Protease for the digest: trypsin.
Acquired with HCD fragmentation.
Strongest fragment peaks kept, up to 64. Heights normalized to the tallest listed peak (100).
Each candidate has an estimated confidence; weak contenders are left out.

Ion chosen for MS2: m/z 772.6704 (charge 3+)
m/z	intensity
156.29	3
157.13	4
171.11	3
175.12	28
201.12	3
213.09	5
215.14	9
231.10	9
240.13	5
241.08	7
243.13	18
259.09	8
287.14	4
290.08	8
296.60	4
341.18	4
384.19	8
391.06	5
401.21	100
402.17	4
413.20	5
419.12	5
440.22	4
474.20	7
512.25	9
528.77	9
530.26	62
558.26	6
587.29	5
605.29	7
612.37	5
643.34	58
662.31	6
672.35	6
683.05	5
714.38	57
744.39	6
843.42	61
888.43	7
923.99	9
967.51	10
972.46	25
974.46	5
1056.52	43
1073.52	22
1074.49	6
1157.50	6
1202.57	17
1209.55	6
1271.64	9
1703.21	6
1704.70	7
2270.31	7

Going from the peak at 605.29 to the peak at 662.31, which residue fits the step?
Between the peaks lies a gap of 57.02, matching glycine (G), for which the residue mass is 57.02.

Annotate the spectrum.
175.12 = y1 +R, 401.21 = y3 +PE, 530.26 = y4 +E, 643.34 = y5 +I, 714.38 = y6 +A, 843.42 = y7 +E, 972.46 = y8 +E, 1073.52 = y9 +T, 243.13 = b2 +IE, 605.29 = b6, 662.31 = b7 +G, 287.14 = y2-NH3, 384.19 = y3-NH3, 512.25 = y4-H2O, 413.20 = y7-H2O 2+, 587.29 = b6-H2O, 215.14 = a2, 213.09 = ET-H2O internal, 231.10 = ET internal, 241.08 = EE-H2O internal, 259.09 = EE internal, 290.08 = C[Carbamidomethyl]E internal, 419.12 = C[Carbamidomethyl]EE internal

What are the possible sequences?
IEGGTFGYC[Carbamidomethyl]EETEEAIEPER
Assignment confidence: 0.99

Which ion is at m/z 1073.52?
That peak, m/z 1073.52, is y9: the last 9 residues (TEEAIEPER), charge 1+.

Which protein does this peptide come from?
Molecular chaperone DnaK (B9G79_01900, A0A1Z3N4K2, Bdellovibrio bacteriovorus), residues 77 to 96.